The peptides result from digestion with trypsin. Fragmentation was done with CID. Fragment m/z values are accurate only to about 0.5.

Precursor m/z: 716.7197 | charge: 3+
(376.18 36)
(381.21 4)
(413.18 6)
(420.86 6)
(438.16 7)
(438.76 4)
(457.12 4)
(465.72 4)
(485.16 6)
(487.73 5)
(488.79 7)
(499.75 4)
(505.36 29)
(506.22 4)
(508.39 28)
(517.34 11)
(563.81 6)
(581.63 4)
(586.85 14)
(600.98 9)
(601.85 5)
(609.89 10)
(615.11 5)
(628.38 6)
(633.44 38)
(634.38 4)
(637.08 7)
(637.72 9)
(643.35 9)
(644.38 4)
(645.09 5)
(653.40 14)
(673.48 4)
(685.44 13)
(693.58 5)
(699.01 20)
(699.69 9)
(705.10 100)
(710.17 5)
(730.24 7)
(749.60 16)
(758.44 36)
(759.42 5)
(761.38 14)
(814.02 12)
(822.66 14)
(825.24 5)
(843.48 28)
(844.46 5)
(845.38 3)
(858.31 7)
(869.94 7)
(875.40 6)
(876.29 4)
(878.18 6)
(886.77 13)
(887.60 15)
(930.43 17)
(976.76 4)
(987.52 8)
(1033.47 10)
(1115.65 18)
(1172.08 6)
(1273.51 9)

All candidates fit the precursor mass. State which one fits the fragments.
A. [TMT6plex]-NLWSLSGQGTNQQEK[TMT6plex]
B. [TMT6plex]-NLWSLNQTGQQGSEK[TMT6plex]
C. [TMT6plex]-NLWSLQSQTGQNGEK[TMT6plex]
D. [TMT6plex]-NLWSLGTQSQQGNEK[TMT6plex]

[TMT6plex]-NLWSLSGQGTNQQEK[TMT6plex], option A. The b and y ion matches total 23 for A, 8 for B, 8 for C and 8 for D.

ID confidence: 0.99
Interpreted peaks:
376.18  y1
381.21  y4++
438.16  y5++
488.79  y6++
505.36  y2
506.22  y2 M+1
508.39  y7-H2O++
517.34  y7++
586.85  b9++
600.98  y9-H2O++
609.89  y9++
628.38  b10-H2O++
633.44  y3
634.38  y3 M+1
637.72  b10++
643.35  b3
653.40  y10++
685.44  b11-H2O++
730.24  b4
749.60  b12-H2O++
758.44  b12++
761.38  y4
822.66  b13++
843.48  b5
844.46  b5 M+1
875.40  y5
876.29  y5 M+1
886.77  b14++
930.43  b6
987.52  b7
1033.47  y7
1115.65  b8
1273.51  b10